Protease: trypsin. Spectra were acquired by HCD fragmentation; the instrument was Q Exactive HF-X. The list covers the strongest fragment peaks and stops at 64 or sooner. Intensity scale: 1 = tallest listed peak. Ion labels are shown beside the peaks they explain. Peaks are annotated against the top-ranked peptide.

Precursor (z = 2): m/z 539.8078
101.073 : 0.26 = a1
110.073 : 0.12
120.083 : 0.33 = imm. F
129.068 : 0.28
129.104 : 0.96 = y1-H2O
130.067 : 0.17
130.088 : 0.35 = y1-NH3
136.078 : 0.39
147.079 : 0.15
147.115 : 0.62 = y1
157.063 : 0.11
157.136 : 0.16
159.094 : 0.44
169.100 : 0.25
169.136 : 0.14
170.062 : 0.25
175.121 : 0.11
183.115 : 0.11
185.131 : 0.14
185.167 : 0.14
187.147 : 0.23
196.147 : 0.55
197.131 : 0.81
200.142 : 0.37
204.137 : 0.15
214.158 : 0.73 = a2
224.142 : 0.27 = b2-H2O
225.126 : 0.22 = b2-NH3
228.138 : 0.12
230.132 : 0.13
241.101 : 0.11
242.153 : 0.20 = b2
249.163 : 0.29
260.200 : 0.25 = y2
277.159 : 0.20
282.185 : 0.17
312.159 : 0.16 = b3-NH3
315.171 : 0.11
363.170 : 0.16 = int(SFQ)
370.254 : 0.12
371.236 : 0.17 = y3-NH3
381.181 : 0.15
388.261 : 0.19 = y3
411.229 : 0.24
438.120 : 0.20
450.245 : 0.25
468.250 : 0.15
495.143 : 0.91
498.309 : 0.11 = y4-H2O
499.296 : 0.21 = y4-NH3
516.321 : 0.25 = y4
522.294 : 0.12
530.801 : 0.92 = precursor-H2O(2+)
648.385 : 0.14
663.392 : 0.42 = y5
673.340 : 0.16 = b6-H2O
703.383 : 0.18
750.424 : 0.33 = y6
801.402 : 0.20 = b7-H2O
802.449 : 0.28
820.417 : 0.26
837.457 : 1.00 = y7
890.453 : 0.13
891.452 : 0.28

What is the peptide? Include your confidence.
QLSSFQQLK 0.99

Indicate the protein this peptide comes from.
AAA family ATPase (MX635_07175, A0AAW8RDH5, Carnobacterium divergens), residues 88 to 96 (not unique: other genes encoding it, 1).